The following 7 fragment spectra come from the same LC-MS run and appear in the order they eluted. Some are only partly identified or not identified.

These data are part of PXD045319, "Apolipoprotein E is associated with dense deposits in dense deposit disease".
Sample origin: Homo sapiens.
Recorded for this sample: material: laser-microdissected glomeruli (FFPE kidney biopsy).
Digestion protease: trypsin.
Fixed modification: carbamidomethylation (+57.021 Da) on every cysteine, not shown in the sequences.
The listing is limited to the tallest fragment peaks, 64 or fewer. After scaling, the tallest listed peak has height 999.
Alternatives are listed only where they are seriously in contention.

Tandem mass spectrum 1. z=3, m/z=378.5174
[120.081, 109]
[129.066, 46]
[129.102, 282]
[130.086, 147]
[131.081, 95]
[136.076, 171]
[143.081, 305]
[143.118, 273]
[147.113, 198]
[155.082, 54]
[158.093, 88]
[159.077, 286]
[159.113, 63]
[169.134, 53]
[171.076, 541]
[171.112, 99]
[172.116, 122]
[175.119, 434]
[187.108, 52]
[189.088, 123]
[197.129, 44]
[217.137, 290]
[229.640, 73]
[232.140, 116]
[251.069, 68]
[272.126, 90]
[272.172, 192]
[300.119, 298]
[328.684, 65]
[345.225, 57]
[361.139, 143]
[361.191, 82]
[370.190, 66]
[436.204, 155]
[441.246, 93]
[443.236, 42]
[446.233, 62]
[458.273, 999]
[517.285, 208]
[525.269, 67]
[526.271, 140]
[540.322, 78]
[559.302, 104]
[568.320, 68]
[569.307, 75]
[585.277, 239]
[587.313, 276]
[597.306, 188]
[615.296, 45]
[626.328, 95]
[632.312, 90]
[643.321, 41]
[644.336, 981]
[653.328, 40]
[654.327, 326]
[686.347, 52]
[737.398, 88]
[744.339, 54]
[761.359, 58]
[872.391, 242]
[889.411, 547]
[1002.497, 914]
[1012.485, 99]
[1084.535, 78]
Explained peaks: y1-NH3 (158.093) | y1 (175.119) | a2 (217.137) | y2 (232.140) | y7-H2O²⁺ (436.204) | y4 (517.285) | y5 (632.312) | y6 (761.359) | y7-NH3 (872.391) | y7 (889.411) | y8 (1002.497)
Plausible peptides:
* MLQEN(deam)REGR - 99%

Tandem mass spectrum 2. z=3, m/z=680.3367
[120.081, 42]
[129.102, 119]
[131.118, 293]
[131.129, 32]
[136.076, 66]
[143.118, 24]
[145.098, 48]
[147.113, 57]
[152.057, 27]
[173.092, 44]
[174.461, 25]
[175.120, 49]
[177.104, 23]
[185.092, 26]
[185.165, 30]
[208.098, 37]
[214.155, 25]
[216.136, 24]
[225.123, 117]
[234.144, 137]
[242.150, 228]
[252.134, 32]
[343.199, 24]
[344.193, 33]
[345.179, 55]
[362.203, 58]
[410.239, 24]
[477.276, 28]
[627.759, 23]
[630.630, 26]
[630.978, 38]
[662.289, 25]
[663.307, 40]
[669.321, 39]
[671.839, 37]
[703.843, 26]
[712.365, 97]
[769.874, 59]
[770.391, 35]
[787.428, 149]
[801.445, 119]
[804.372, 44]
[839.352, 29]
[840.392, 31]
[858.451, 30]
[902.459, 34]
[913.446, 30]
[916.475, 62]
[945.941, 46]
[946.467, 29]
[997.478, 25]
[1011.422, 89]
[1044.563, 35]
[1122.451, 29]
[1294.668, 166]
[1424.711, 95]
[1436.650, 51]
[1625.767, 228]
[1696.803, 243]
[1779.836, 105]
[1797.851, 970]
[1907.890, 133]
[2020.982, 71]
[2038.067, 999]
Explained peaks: none made
Plausible peptides: no reliable match

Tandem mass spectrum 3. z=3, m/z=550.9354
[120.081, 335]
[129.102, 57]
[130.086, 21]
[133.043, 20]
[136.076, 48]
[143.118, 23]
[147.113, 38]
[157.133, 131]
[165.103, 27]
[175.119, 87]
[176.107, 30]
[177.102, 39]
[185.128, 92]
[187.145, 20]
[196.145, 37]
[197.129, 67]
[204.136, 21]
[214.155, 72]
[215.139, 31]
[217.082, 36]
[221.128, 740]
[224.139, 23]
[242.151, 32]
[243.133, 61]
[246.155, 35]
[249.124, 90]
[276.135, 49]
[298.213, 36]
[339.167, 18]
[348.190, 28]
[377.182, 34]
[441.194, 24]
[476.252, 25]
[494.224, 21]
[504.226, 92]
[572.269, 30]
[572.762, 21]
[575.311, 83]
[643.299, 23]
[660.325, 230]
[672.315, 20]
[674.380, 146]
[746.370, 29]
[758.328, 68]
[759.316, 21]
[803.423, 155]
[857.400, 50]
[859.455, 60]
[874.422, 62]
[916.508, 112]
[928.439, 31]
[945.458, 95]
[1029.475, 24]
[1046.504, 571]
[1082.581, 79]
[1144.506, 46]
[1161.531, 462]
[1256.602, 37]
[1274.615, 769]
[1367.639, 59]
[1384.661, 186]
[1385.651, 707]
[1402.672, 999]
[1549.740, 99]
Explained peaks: none made
Plausible peptides: no confident match

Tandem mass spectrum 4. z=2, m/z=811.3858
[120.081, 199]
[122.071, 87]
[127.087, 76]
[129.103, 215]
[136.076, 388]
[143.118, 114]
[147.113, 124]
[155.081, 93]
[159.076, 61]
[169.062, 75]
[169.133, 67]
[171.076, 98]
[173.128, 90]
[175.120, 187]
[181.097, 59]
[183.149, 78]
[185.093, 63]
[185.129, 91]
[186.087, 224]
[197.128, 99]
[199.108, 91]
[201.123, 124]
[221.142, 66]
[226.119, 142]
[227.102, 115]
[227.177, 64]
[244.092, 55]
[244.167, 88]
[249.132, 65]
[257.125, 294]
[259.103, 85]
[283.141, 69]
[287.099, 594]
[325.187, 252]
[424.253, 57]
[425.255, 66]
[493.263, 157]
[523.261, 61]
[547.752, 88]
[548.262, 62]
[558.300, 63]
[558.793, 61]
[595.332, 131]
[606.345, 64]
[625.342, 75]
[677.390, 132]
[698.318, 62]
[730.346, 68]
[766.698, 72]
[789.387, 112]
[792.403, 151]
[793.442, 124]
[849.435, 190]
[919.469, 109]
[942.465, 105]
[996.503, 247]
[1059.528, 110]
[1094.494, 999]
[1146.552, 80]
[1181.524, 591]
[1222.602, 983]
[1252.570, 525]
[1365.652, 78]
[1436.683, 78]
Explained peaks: Imm-F (120.081) | b2-NH3 (169.062) | y1 (175.120) | b2 (186.087) | b3 (257.125) | y9²⁺ (547.752) | y9 (1094.494) | y10 (1181.524) | y11 (1252.570) | y12 (1365.652) | y13 (1436.683)
Plausible peptides:
* GQALASPGSCLEEFR - 99%

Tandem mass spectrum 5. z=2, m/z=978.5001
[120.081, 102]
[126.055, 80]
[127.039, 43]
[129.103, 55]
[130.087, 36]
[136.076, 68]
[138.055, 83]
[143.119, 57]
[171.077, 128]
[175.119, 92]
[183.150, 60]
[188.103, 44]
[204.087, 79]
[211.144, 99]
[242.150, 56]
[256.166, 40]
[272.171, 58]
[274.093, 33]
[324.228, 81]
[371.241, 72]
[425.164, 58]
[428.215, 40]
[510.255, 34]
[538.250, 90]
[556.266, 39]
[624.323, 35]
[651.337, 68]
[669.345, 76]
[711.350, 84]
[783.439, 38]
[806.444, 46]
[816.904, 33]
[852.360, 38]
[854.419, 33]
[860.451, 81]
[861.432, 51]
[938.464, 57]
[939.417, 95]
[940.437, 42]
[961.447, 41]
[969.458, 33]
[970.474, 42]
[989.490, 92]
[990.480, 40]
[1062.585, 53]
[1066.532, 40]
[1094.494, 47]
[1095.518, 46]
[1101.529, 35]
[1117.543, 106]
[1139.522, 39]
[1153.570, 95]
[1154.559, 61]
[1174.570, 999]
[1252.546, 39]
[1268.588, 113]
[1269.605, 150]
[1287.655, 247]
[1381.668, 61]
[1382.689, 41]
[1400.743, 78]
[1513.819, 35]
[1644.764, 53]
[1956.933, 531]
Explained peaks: y1 (175.119) | y2 (272.171) | internal-PLL (324.228) | y3 (371.241) | b4-H2O (425.164) | internal-IGQQ(deam) (428.215) | b5-H2O (538.250) | b5 (556.266) | b6-H2O (651.337) | b6 (669.345) | y8 (860.451) | y9 (989.490) | y10 (1117.543) | y11 (1174.570) | y12 (1287.655) | y13 (1400.743) | y14 (1513.819)
Plausible peptides:
* EESPLLIGQQ(deam)STVSDVPR - 85%
* anything else - 15%

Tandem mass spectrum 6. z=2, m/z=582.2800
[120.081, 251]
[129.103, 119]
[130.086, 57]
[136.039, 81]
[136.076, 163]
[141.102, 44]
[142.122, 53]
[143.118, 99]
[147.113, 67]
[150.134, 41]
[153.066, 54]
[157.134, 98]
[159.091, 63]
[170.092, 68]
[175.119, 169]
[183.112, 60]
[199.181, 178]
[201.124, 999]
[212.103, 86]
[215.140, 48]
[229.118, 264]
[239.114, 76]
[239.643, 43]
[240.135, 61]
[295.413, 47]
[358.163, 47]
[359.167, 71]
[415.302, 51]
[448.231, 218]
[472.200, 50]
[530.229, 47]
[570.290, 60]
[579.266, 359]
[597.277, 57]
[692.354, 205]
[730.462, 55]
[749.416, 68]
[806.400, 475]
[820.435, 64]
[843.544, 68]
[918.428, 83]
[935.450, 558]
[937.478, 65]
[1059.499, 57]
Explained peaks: Imm-W (159.091) | y1 (175.119) | a2 (201.124) | b2 (229.118) | b3 (358.163) | y3 (448.231) | b4 (472.200) | y4 (579.266) | y5 (692.354) | y6 (806.400) | y7 (935.450)
Plausible peptides:
* DLQ(deam)NLMSWR - 99%

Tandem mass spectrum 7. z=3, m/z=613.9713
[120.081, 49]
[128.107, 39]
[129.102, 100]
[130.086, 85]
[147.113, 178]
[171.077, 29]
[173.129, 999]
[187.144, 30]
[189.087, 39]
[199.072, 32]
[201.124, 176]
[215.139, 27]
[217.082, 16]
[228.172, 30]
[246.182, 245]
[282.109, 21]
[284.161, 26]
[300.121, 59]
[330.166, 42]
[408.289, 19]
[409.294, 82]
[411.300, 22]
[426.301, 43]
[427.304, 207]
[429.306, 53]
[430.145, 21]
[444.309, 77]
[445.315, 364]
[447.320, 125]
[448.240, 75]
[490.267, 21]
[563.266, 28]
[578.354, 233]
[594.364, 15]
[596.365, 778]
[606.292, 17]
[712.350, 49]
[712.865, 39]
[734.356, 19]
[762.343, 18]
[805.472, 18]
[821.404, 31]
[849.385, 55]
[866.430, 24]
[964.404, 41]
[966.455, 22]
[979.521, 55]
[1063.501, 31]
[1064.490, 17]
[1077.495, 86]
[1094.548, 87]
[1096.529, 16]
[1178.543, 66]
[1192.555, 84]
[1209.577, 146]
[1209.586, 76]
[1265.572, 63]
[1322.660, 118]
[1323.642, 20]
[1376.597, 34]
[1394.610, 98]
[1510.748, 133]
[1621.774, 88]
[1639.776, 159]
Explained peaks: Imm-F (120.081) | y1-H2O (129.102) | y1-NH3 (130.086) | y1 (147.113) | internal-ST-H2O (171.077) | a2 (173.129) | internal-TL-CO (187.144) | internal-ST (189.087) | internal-ES-H2O (199.072) | b2 (201.124) | internal-TL (215.139) | internal-ES (217.082) | y2-H2O (228.172) | y2 (246.182) | b3 (330.166) | y4 (448.240) | y8²⁺ (490.267) | y5 (563.266) | y12²⁺ (712.350) | y7 (866.430) | y8 (979.521) | y9 (1094.548) | y10-NH3 (1192.555) | y10 (1209.577) | y11 (1322.660) | y13 (1510.748) | y14-H2O (1621.774) | y14 (1639.776)
Plausible peptides:
* SIESTLDDLFRN(deam)SDVK - 99%